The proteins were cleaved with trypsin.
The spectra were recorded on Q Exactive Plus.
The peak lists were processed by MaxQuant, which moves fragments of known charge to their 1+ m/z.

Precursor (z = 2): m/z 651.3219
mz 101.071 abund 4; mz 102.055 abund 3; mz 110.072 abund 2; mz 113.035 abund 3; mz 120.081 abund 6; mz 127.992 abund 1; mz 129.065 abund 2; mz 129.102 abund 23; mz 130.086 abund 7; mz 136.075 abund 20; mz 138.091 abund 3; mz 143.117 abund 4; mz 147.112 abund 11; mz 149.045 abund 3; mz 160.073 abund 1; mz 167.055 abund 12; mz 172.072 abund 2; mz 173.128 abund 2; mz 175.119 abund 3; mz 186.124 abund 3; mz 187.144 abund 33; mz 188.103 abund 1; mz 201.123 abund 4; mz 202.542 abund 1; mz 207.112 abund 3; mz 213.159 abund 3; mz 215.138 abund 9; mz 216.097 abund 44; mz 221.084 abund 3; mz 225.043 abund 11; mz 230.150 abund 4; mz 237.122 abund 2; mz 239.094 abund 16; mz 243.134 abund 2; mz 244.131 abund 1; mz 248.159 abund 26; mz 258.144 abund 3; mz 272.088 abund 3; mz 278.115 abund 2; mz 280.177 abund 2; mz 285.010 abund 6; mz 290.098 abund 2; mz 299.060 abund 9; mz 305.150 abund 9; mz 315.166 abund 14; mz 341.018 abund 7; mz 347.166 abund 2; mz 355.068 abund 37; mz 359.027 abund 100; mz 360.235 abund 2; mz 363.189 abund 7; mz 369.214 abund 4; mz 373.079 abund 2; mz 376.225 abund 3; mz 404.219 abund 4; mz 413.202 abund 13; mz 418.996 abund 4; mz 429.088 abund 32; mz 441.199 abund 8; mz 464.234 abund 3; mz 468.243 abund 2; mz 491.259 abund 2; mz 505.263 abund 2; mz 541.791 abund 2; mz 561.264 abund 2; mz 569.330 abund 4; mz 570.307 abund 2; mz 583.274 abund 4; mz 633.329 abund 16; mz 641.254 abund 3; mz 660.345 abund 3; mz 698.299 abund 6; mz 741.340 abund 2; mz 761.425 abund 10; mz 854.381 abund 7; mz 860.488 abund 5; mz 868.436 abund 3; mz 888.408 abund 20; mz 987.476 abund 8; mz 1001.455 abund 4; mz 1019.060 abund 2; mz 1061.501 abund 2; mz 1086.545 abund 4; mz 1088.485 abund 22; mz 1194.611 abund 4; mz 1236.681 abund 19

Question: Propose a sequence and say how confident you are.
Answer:
  TNVVFNYTN(deam)TK [99%]

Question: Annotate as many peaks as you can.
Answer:
216.097  b2+
248.159  y2+
129.102  y1-H2O+
888.408  y7+
136.075  Y immonium
315.166  b3+
147.112  y1+
305.150  y5-H2O++
987.476  y8+
130.086  y1-NH3+
363.189  y3+
120.081  F immonium
230.150  y2-H2O+
1086.545  y9+
464.234  y4+
741.340  y6+
188.103  a2+